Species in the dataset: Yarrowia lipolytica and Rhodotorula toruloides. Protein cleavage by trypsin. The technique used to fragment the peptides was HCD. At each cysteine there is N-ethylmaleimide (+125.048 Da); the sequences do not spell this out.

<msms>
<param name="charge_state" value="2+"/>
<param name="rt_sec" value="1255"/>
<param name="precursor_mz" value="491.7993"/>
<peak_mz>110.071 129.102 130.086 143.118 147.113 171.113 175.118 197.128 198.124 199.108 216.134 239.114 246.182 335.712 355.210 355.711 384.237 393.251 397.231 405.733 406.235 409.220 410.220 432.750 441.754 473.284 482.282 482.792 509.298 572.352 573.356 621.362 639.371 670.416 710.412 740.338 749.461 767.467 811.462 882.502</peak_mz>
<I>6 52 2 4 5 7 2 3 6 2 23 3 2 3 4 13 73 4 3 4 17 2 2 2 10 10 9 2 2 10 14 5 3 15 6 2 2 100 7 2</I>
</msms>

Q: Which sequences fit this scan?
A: {"SKPPVVVEK": "very strong"}

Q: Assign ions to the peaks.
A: y7 = 767.467, y7^2 = 384.237, y1-H2O = 129.102, b2 = 216.134, y6 = 670.416, y5 = 573.356, b2-H2O = 198.124, int(PPVVVE) = 621.362, y1 = 147.113, int(PPVV) = 393.251, y6^2 = 335.712, int(PV) = 197.128, y7-H2O = 749.461, y1-NH3 = 130.086, b2-NH3 = 199.108, precursor-H2O^2 = 482.792

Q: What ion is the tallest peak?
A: The signal at m/z 767.467 is annotated y7: the last 7 residues (PPVVVEK), charge 1+.

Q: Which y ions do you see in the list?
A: y1, y5, y6 and y7.